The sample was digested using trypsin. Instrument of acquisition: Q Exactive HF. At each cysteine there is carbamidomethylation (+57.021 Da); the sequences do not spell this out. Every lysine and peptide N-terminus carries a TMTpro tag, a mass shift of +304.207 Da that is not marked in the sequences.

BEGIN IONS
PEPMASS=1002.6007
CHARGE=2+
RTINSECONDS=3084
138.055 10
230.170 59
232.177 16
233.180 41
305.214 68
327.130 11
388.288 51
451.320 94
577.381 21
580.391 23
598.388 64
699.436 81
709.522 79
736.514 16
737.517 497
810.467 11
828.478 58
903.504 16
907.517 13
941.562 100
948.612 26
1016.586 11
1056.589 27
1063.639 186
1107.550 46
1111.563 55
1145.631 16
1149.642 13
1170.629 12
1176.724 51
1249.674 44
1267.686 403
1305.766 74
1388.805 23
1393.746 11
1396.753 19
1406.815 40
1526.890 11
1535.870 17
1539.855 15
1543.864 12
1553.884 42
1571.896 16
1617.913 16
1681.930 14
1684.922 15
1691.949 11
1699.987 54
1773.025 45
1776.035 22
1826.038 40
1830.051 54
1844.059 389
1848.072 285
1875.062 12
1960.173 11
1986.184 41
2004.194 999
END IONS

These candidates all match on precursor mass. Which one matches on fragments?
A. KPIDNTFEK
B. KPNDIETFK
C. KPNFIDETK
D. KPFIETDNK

Candidate B.

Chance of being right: 99%
Assignments: [(305.214, "intact tag"), (327.130, "int. PND"), (451.320, "y1"), (598.388, "y2"), (699.436, "y3"), (709.522, "a1"), (737.517, "b1"), (810.467, "y4-H2O"), (828.478, "y4"), (941.562, "y5"), (948.612, "b3"), (1056.589, "y6"), (1063.639, "b4"), (1170.629, "y7"), (1176.724, "b5"), (1249.674, "y8-H2O"), (1267.686, "y8"), (1305.766, "b6"), (1388.805, "b7-H2O"), (1406.815, "b7"), (1535.870, "b8-H2O"), (1553.884, "b8"), (2004.194, "precursor")]